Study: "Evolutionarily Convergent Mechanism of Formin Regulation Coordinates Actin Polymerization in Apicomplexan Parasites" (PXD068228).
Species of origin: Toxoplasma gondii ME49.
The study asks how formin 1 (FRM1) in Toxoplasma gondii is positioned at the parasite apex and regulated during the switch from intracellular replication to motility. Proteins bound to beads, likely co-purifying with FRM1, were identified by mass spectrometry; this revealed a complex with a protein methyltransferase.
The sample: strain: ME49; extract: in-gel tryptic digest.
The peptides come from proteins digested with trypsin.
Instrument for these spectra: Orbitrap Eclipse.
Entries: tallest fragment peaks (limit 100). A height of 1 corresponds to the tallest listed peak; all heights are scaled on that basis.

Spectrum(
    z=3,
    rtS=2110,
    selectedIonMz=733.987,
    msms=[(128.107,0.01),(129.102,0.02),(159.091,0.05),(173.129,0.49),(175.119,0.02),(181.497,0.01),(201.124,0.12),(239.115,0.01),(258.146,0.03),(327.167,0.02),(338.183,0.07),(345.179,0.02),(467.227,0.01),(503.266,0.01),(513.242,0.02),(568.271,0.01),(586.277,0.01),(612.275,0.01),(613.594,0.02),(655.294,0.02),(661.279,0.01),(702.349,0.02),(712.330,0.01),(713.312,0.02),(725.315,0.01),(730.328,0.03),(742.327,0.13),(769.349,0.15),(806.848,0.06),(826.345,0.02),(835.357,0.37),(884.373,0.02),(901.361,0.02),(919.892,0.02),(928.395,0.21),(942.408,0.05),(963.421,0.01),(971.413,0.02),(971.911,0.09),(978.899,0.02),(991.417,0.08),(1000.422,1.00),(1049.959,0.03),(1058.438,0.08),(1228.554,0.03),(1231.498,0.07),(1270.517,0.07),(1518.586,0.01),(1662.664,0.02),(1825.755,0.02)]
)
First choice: TVGSWGEGRPDSSDGGSTEYR (confident)
PTMs: none
Monoisotopic mass: 2198.9465 Da
Protein: N-acyl-phosphatidylethanolamine-hydrolyzing phospholipase D family protein (TGME49_320490, A0A125YX08)
Protein positions: 817-837
Protein's organism: Toxoplasma gondii
Observed mass: 2198.939 Da
Residues whose order the peaks leave open: G8-R9, P10-D11, G16-S17
Fragment assignments: 159.091 = imm. W; 173.129 = a2; 175.119 = y1; 201.124 = b2; 258.146 = b3; 327.167 = b4-H2O; 338.183 = y2; 345.179 = b4; 467.227 = y3; 513.242 = b5-H2O; 568.271 = y4; 712.330 = y6; 742.327 = y14 2+; 769.349 = y7; 806.848 = y15 2+; 826.345 = y16-H2O 2+; 835.357 = y16 2+; 884.373 = y8; 919.892 = y17-NH3 2+; 928.395 = y17 2+; 971.413 = y9; 971.911 = y18 2+; 991.417 = y19-H2O 2+; 1000.422 = y19 2+; 1049.959 = y20 2+; 1058.438 = y10; 1270.517 = y12